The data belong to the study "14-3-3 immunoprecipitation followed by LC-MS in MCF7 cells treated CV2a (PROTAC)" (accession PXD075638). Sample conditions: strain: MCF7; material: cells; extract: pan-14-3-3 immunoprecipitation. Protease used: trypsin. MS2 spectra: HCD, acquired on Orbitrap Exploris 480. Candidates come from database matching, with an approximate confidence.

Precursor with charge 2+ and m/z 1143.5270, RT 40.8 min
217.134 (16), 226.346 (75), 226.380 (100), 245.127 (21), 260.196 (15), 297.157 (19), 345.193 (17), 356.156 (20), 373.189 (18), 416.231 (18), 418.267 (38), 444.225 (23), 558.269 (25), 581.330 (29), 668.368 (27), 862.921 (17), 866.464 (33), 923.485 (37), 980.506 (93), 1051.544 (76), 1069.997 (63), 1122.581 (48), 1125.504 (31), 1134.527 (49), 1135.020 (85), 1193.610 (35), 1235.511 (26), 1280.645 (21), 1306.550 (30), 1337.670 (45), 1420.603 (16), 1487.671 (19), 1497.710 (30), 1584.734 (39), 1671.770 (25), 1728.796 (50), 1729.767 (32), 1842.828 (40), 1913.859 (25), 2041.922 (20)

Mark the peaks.
260.196	y2 +LK
418.267	y4 +GT
581.330	y5 +Y
668.368	y6 +S
866.464	y8 +PT
923.485	y9 +G
980.506	y10 +G
1051.544	y11 +A
1122.581	y12 +A
1193.610	y13 +A
1280.645	y14 +S
1337.670	y15 +G
1497.710	y16 +C[Carbamidomethyl]
1584.734	y17 +S
1671.770	y18 +S
1728.796	y19 +G
1842.828	y20 +N
1913.859	y21 +A
2041.922	y23 +GA
1069.997	y24²⁺ +P
245.127	b2 +FP
373.189	b4 +GA
444.225	b5 +A
558.269	b6 +N
1235.511	b14
1306.550	b15 +A
1420.603	b17 +GG
217.134	a2
345.193	a4
416.231	a5
1134.527	precursor-H2O²⁺
1135.020	precursor-NH3²⁺
297.157	int(PGAA)

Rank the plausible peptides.
FPGAANGSSC[Carbamidomethyl]GSAAAGGPTSYGTLK [firm]

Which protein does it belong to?
mRNA decay activator protein ZFP36L2 (ZFP36L2, P47974), residues 78 to 102.